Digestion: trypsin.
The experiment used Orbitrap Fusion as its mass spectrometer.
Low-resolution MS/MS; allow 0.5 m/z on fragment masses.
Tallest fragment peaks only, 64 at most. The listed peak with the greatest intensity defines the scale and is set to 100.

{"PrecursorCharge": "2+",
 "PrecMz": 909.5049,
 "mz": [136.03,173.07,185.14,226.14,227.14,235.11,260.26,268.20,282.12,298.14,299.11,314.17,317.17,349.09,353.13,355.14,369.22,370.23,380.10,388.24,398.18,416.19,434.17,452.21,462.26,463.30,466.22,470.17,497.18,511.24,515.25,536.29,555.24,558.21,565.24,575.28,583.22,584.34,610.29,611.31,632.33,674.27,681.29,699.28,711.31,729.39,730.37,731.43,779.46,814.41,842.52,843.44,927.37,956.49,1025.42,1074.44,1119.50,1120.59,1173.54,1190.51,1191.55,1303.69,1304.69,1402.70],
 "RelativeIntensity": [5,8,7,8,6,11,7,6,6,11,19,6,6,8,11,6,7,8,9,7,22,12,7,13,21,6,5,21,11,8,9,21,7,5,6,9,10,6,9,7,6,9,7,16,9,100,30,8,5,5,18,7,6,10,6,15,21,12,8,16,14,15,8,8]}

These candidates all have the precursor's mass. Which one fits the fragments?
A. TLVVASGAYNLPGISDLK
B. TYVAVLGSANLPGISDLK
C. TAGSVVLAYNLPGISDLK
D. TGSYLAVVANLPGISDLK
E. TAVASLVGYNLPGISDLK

C fits best.

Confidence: confident
Peaks accounted for: 729.39 y7, 730.37 y7+i, 398.18 b5-18, 1119.50 y10, 462.26 y4, 299.11 b4-18, 842.52 y8, 699.28 b8, 1190.51 y11, 1303.69 y12, 1191.55 y11+i, 1120.59 y10+i, 416.19 b5, 497.18 b6-18, 956.49 y9, 711.31 y7-18, 610.29 b7-18, 575.28 y5, 515.25 b6, 1173.54 y11-17, 1402.70 y13, 173.07 b2, 1304.69 y12+i, 260.26 y2, 843.44 y8+i, 388.24 a5, 681.29 b8-18, 317.17 b4, 632.33 y6, 463.30 y4+i, 558.21 y5-17, 814.41 y16-18^2, 136.03 imm Y